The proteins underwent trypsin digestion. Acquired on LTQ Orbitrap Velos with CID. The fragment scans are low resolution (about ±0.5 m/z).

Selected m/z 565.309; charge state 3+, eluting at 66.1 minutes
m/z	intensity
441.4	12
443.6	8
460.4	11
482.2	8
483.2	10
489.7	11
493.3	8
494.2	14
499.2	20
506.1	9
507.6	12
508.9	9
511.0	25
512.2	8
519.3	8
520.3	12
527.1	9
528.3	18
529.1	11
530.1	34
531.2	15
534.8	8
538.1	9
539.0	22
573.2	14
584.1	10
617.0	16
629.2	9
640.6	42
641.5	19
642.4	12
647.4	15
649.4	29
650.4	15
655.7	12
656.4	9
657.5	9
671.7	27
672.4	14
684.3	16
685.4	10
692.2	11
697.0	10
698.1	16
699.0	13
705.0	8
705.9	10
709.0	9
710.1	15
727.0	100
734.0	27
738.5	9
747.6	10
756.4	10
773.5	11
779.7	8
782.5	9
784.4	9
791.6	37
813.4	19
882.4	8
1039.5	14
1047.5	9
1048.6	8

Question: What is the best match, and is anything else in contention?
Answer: LR[Label:13C(6)15N(4)]EFQESFK[Label:13C(6)15N(2)]NIEK[Label:13C(6)15N(2)]
ID confidence: 0.98

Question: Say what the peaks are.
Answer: y5 = 647.4; y7^2 = 441.4; y8^2 = 506.1; b5 = 684.3; b6 = 813.4; b8 = 1047.5; b10^2 = 649.4; b11^2 = 705.9; b10-H2O^2 = 640.6

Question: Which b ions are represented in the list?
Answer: b5, b6, b8, b10 and b11.

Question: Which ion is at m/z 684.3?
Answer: That's b5 at m/z 684.3, in other words the first 5 residues (LREFQ), charge 1+.

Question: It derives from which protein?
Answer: Microtubule-actin cross-linking factor 1, isoforms 1/2/3/4/5 (MACF1, Q9UPN3), residues 5017 to 5029.

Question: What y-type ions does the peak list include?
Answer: y5, y7 and y8.